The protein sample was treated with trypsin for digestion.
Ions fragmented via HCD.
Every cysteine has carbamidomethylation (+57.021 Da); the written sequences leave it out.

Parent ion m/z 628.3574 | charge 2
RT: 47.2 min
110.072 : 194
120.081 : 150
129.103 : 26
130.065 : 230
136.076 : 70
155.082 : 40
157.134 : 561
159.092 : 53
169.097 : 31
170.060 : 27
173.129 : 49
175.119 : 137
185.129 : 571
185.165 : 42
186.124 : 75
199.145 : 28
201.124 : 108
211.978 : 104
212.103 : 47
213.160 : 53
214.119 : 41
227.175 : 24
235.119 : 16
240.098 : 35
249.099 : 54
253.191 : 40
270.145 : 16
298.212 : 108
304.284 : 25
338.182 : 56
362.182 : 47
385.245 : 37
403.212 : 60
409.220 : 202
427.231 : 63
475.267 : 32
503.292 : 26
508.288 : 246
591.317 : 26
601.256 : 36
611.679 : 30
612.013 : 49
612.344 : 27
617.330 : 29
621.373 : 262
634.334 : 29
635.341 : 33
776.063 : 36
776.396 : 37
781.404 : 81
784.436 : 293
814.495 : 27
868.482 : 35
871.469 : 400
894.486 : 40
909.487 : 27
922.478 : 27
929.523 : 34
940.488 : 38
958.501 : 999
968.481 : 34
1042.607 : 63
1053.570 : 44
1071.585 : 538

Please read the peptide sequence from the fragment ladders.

Precursor record: m/z 628.3574 | charge 2+ | neutral mass 1254.700 Da.

The y ladder begins at 19.018 (water plus a proton) and is read from the C-terminus:
y1 175.119: +156.101 = R
y2 338.182: +163.063 = Y
y3 409.220: +71.038 = A
y4 508.288: +99.068 = V
y5 621.373: +113.085 = L/I
y6 784.436: +163.063 = Y
y7 871.469: +87.033 = S
y8 958.501: +87.032 = S
y9 1071.585: +113.084 = L/I
Spacing between the final y ion and MH+: 184.12 = tentatively A + L/I, order unknown

The b ions, taken from the N-terminus, build up from a proton (1.007):
b2 185.129: +184.122 = tentatively A + L/I, order unknown
b3 298.212: +113.083 = L/I
b4 385.245: +87.033 = S
b6 635.341: +250.096 = tentatively S + Y, order unknown

These steps get as far as <gap 184.122>LSSYLVAYR, leaving the gaps open. Leu and Ile weigh the same, so both are written L.

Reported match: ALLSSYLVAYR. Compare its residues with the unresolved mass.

184.122 = AL (calculated 184.121)
The whole peptide comes to 1254.697 Da, against 1254.700 measured.

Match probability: 99%
Annotation:
136.076	imm(Y)
157.134	a2
173.129	int. LS-CO
175.119	y1
185.129	b2
185.165	int. LV-CO
201.124	int. LS
213.160	int. LV
227.175	int. LL
298.212	b3
338.182	y2
385.245	b4
409.220	y3
427.231	y7-H2O^2+
508.288	y4
617.330	b6-H2O
621.373	y5
635.341	b6
784.436	y6
871.469	y7
940.488	y8-H2O
958.501	y8
1053.570	y9-H2O
1071.585	y9